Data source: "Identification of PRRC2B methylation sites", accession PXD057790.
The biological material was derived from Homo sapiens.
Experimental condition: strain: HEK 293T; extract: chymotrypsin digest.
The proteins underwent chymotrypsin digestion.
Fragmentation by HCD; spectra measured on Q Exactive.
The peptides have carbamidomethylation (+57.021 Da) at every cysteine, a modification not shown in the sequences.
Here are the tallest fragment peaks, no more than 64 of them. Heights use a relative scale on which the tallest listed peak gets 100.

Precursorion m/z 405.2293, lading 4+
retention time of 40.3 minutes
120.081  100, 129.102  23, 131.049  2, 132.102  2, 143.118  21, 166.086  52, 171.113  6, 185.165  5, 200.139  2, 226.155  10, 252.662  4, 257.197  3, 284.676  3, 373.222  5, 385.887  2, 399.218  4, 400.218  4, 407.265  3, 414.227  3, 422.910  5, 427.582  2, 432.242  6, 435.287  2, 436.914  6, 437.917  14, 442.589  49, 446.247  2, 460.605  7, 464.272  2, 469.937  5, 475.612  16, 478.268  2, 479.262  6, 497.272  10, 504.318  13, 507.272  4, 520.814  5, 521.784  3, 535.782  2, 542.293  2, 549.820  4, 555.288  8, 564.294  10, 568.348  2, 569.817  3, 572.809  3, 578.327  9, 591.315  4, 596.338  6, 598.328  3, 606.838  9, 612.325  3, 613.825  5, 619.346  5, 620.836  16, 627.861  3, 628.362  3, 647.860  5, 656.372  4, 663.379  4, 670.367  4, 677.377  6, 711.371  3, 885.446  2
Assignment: GLDKREGEKNILVF
Probability correct: 0.99
PTMs: none
Chemical formula: C72H120N20O22
Theoretical neutral mass: 1616.8886 Da
Error: -0.3 ppm
Explained intensity: 42%
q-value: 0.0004
Taxon: Homo sapiens
Observed mass: 1616.888 Da
Order not fixed by the main ion series: G1-L2, D3-E8
Peak identities:
120.081  100 "F immonium", 129.102  23 "?", 131.049  2 "?", 132.102  2 "?", 143.118  21 "a2", 166.086  52 "y1", 171.113  6 "b2", 185.165  5 "?", 200.139  2 "?", 226.155  10 "?", 252.662  4 "?", 257.197  3 "?", 284.676  3 "?", 373.222  5 "?", 385.887  2 "?", 399.218  4 "?", 400.218  4 "?", 407.265  3 "?", 414.227  3 "?", 422.910  5 "?", 427.582  2 "?", 432.242  6 "?", 435.287  2 "?", 436.914  6 "?", 437.917  14 "?", 442.589  49 "?", 446.247  2 "?", 460.605  7 "?", 464.272  2 "?", 469.937  5 "?", 475.612  16 "?", 478.268  2 "?", 479.262  6 "?", 497.272  10 "?", 504.318  13 "?", 507.272  4 "b9^2+", 520.814  5 "?", 521.784  3 "?", 535.782  2 "?", 542.293  2 "?", 549.820  4 "?", 555.288  8 "b10-H2O^2+", 564.294  10 "b10^2+", 568.348  2 "?", 569.817  3 "?", 572.809  3 "?", 578.327  9 "?", 591.315  4 "?", 596.338  6 "?", 598.328  3 "?", 606.838  9 "?", 612.325  3 "b11-NH3^2+", 613.825  5 "?", 619.346  5 "?", 620.836  16 "b11^2+", 627.861  3 "?", 628.362  3 "?", 647.860  5 "?", 656.372  4 "?", 663.379  4 "?", 670.367  4 "?", 677.377  6 "b12^2+", 711.371  3 "?", 885.446  2 "b8"